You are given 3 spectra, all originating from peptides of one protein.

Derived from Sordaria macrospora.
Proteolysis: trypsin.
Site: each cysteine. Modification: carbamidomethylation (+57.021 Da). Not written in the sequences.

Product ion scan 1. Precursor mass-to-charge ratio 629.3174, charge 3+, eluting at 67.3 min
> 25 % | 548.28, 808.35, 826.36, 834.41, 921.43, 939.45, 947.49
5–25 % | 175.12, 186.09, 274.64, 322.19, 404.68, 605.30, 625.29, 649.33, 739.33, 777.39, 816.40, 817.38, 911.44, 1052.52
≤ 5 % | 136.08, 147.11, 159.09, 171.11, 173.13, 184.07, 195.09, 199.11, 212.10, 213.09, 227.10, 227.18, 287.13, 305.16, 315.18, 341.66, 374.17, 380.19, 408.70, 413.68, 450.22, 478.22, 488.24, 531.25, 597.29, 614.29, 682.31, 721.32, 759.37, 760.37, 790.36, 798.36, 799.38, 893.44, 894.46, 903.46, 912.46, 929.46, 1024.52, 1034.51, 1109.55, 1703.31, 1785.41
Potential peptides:
1. HGPWFGGSLLGQTPEFR	0.99
Annotation: 175.12 y1; 322.19 y2; 548.28 y4; 274.64 y4++; 649.33 y5; 777.39 y6; 834.41 y7; 947.49 y8; 195.09 b2; 478.22 b4; 625.29 b5; 682.31 b6; 341.66 b6++; 739.33 b7; 826.36 b8; 413.68 b8++; 939.45 b9; 1109.55 b11; 305.16 y2-NH3; 531.25 y4-NH3; 759.37 y6-H2O; 760.37 y6-NH3; 380.19 y6-H2O++; 816.40 y7-H2O; 817.38 y7-NH3; 408.70 y7-H2O++; 721.32 b7-H2O; 808.35 b8-H2O; 404.68 b8-H2O++; 921.43 b9-H2O; 1034.51 b10-H2O; 450.22 a4; 171.11 LG internal; 186.09 GQ internal; 199.11 TP internal; 227.10 PE internal; 227.18 LL internal; 287.13 GQT internal; 374.17 PEF internal; 159.09 immonium W

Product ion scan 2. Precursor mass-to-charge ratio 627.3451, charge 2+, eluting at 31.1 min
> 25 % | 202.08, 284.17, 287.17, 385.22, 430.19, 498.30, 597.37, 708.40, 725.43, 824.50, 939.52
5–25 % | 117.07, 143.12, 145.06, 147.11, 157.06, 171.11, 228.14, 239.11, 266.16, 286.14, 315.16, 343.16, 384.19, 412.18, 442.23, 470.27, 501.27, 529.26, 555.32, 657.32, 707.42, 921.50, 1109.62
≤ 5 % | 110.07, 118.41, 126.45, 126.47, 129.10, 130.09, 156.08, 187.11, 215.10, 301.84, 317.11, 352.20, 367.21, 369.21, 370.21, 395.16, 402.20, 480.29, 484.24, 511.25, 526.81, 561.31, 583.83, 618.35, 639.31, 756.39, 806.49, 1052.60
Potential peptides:
1. SGGLDVQVITHK	0.99
Annotation: 147.11 y1; 284.17 y2; 385.22 y3; 498.30 y4; 597.37 y5; 725.43 y6; 824.50 y7; 939.52 y8; 470.27 y8++; 1052.60 y9; 526.81 y9++; 1109.62 y10; 555.32 y10++; 583.83 y11++; 145.06 b2; 202.08 b3; 315.16 b4; 430.19 b5; 529.26 b6; 657.32 b7; 756.39 b8; 129.10 y1-H2O; 130.09 y1-NH3; 266.16 y2-H2O; 367.21 y3-H2O; 480.29 y4-H2O; 707.42 y6-H2O; 708.40 y6-NH3; 806.49 y7-H2O; 921.50 y8-H2O; 412.18 b5-H2O; 511.25 b6-H2O; 639.31 b7-H2O; 117.07 a2; 287.17 a4; 402.20 a5; 501.27 a6; 618.35 precursor-H2O++; 143.12 GL-CO internal; 171.11 GL internal; 187.11 DV-CO internal; 215.10 DV internal; 228.14 VQ internal; 239.11 TH internal; 286.14 GLD internal; 343.16 DVQ internal; 352.20 ITH internal; 442.23 DVQV internal; 110.07 immonium H

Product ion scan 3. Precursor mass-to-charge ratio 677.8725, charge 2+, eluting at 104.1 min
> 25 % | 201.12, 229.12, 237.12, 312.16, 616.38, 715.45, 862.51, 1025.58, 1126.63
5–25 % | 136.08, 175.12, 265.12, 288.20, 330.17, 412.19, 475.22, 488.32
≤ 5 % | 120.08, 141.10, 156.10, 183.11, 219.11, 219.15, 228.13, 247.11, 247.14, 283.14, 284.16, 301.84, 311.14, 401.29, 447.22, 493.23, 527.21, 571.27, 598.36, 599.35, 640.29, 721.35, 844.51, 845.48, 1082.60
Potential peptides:
1. DITYFVQSLLR	0.99
Annotation: 175.12 y1; 288.20 y2; 401.29 y3; 488.32 y4; 616.38 y5; 715.45 y6; 862.51 y7; 1025.58 y8; 1126.63 y9; 229.12 b2; 330.17 b3; 640.29 b5; 598.36 y5-H2O; 599.35 y5-NH3; 844.51 y7-H2O; 845.48 y7-NH3; 312.16 b3-H2O; 475.22 b4-H2O; 721.35 b6-H2O; 201.12 a2; 228.13 VQ internal; 237.12 TY-CO internal; 247.11 TY-H2O internal; 265.12 TY internal; 283.14 YF-CO internal; 311.14 YF internal; 412.19 TYF internal; 120.08 immonium F; 136.08 immonium Y

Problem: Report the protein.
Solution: Actin-related protein 3 (SMACR_02441, A0A8S8ZND9).

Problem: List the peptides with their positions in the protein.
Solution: DITYFVQSLLR (224-234), SGGLDVQVITHK (379-390), HGPWFGGSLLGQTPEFR (394-410).

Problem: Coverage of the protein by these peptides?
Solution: The peptides cover 40 of the 439 residues, i.e. 9%.